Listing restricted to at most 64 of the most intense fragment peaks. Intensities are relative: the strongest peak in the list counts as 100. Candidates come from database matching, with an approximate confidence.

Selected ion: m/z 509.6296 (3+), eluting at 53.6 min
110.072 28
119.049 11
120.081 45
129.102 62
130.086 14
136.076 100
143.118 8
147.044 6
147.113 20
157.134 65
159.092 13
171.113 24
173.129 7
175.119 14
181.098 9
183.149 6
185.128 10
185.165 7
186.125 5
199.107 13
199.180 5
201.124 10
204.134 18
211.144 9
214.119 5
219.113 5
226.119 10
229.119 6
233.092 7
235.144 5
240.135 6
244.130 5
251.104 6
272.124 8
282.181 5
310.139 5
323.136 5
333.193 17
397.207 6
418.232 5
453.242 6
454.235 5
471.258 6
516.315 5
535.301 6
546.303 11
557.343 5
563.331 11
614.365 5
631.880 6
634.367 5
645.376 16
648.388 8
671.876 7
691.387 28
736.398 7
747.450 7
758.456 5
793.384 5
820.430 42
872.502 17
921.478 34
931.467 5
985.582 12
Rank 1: AIDNKLNIVNVWK [more likely than not]; or AIDNKINIVNVWK [less likely]
The I/L forms fit the peaks equally well.
Labelled peaks for the first candidate:
- 129.102: y1-H2O
- 130.086: y1-NH3
- 147.113: y1
- 157.134: a2
- 159.092: imm W
- 185.128: b2
- 333.193: y2
- 471.258: internal IDNK
- 546.303: y4
- 557.343: y9²⁺
- 614.365: y10²⁺
- 645.376: y5
- 671.876: y11²⁺
- 758.456: y6
- 872.502: y7
- 985.582: y8

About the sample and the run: The material is from Maribacter sp. MAR_2009_72. The sample: strain: MAR_2009_72 (DSM 29384); material: cells; medium: HaHa_100V with 0.3 g/L casamino acids; treatment: galactose; dose: 2 g/L; time: harvest at OD600 0.25. Proteins were digested with trypsin. The mass spectrometer used was Q Exactive HF, with HCD as the fragmentation method.